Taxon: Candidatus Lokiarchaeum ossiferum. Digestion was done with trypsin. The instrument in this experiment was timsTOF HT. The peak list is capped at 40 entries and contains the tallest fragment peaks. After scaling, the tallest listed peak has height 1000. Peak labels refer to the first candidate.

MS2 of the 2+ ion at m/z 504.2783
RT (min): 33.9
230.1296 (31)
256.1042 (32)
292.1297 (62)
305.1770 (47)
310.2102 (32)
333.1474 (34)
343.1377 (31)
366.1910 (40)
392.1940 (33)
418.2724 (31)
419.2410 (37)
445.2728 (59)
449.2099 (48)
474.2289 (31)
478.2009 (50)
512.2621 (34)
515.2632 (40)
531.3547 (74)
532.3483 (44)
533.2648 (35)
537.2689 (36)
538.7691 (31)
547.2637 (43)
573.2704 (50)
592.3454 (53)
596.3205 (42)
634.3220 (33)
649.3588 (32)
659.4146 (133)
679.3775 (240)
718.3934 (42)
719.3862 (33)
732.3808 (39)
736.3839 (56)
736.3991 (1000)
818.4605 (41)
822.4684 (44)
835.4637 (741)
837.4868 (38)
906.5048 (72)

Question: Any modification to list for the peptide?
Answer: The answer is no.

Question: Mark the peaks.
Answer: 292.1297 -> internal GSF, 445.2728 -> y5, 592.3454 -> y6, 679.3775 -> y7, 718.3934 -> y8-H2O, 736.3991 -> y8, 835.4637 -> y9, 906.5048 -> y10

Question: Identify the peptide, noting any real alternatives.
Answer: TAVGSFGGALK, probability 99%

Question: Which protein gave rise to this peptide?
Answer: 3-ketoacyl-CoA thiolase (NEF87_002392, A0ABY6HTA3), residues 12 to 22.

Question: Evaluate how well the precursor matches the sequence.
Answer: Theoretical m/z = 504.2796, thus error = -2.7 ppm.